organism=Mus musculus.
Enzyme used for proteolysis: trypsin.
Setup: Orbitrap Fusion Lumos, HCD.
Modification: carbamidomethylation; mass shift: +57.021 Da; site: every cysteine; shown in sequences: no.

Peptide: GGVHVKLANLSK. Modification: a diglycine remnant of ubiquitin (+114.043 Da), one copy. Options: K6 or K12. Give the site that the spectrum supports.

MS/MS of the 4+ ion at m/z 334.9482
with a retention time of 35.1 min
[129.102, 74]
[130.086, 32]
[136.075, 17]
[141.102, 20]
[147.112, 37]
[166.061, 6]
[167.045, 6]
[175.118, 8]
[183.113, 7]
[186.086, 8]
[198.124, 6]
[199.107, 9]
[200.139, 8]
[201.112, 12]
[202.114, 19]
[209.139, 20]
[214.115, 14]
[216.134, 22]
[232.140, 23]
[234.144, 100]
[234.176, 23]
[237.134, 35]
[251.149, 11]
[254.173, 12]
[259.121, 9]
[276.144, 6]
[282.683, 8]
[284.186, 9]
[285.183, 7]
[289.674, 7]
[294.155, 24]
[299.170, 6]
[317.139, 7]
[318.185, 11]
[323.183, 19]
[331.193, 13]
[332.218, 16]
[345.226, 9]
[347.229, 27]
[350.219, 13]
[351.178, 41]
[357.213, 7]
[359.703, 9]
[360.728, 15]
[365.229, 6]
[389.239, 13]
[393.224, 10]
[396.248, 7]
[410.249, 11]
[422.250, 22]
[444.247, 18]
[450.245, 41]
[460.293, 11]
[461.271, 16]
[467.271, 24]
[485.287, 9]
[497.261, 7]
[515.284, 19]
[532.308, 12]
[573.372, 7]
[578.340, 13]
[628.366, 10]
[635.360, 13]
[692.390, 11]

The ions y1 at 147.112, y2 at 234.144 and y3 at 347.229 fit K6 and not K12. It sits on K6: GGVHVK(+114.04)LANLSK.

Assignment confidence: confident
Peak annotations:
y1-H2O 129.102
y1-NH3 130.086
y1 147.112
b3 214.115
y2-H2O 216.134
y2 234.144
internal GVH 294.155
internal LAN 299.170
a4 323.183
y3 347.229
b4 351.178
internal GVHV 393.224
a5 422.250
y4-NH3 444.247
b5 450.245
y4 461.271
y8-NH3 2+ 485.287
y5-NH3 515.284
y5 532.308
internal VHVK(+114.04) 578.340
y6-NH3 628.366
b6 692.390